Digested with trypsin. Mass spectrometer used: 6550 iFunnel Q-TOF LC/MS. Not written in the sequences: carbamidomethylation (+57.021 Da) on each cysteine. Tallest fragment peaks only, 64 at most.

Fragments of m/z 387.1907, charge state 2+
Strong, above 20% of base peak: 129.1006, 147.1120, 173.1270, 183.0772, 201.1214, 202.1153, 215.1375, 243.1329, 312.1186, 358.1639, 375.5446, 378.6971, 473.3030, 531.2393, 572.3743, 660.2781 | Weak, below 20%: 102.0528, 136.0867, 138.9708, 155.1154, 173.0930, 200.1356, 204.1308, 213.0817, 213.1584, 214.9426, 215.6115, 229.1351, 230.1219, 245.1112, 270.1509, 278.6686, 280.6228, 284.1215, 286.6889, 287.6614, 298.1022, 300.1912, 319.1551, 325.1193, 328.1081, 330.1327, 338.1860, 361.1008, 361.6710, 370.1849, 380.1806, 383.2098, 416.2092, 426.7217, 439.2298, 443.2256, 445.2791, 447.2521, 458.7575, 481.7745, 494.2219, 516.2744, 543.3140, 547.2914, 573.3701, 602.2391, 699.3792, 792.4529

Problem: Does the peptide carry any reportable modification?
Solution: No reportable modification.

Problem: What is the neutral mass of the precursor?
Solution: That works out to 772.367 Da: (m/z − 1.00728) × 2.

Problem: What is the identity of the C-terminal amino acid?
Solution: Lysine, written K.

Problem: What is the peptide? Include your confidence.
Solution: LEDPDGK
How sure: 90%
Runners-up: none

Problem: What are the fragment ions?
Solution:
531.2393 → y5
660.2781 → y6
147.1120 → y1
215.1375 → a2
243.1329 → b2
129.1006 → y1-H2O
358.1639 → b3
204.1308 → y2
319.1551 → y3
416.2092 → y4
102.0528 → Imm-E